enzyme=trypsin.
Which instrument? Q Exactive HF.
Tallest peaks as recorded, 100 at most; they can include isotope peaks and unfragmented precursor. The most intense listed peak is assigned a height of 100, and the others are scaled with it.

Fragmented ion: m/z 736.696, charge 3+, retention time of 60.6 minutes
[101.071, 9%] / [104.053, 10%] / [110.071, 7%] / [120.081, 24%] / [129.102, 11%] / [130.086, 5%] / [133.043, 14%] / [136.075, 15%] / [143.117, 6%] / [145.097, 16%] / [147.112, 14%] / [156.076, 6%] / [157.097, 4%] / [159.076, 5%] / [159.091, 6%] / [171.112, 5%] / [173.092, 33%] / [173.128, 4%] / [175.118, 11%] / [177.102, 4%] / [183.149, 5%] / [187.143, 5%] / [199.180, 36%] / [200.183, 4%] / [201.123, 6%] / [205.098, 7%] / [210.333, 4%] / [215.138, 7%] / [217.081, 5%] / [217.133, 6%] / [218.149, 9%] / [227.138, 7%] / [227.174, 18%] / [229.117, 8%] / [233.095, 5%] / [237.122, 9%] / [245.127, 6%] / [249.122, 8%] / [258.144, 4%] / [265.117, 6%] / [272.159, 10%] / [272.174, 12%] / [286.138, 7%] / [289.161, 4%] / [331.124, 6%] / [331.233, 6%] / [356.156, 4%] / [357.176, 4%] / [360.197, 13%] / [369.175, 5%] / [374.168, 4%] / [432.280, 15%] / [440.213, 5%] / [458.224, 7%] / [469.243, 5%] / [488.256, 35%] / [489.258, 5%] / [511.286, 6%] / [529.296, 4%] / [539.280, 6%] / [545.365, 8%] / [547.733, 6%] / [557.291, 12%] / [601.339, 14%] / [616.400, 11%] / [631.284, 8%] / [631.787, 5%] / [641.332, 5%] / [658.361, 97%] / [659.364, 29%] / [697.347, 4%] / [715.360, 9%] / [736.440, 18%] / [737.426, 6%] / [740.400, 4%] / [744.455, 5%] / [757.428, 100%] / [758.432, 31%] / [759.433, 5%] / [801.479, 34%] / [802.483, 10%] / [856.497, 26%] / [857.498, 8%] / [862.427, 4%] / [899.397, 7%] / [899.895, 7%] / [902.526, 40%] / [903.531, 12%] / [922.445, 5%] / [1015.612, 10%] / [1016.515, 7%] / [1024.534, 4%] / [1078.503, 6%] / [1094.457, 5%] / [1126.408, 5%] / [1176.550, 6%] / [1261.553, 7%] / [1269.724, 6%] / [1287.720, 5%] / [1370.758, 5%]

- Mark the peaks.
    175.118 y1 +R
  289.161 y2 +N
  360.197 y3 +A
  488.256 y4 +Q
  601.339 y5 +I
  658.361 y6 +G
  757.428 y7 +V
  856.497 y8 +V
  227.174 b2 +LI
  557.291 b6
  715.360 b8 +SA
  862.427 b9 +F
  1078.503 b11 +TD
  641.332 y6-17
  740.400 y7-17
  539.280 b6-18
  697.347 b8-18
  199.180 a2
  529.296 a6
  129.102 int. VG-28
  143.117 int. IG-28
  157.097 int. VG
  159.076 int. AS
  171.112 int. IG
  217.081 int. TD
  249.122 int. FT
  286.138 int. IGD
  331.124 int. TDN
  357.176 int. IGDA
  101.071 imm(Q)
  120.081 imm(F)
  133.043 imm(C(cam))
  200.183 a2 13C
  489.258 y4 13C
  659.364 y6 13C
  758.432 y7 13C
  759.433 y7 13C2
  857.498 y8 13C

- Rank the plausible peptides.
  {"LIGDASSAFTDNC[+57.0215]VVGIQANR": "secure"}

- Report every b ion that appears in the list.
  b2, b6, b8, b9 and b11.

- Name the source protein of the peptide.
  fumarate hydratase (LOC116294387, A0A6P8HN98, Actinia tenebrosa), residues 410 to 430.

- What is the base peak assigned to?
  Ion y7 is the peak at m/z 757.428: the last 7 residues (VGIQANR), charge 1+.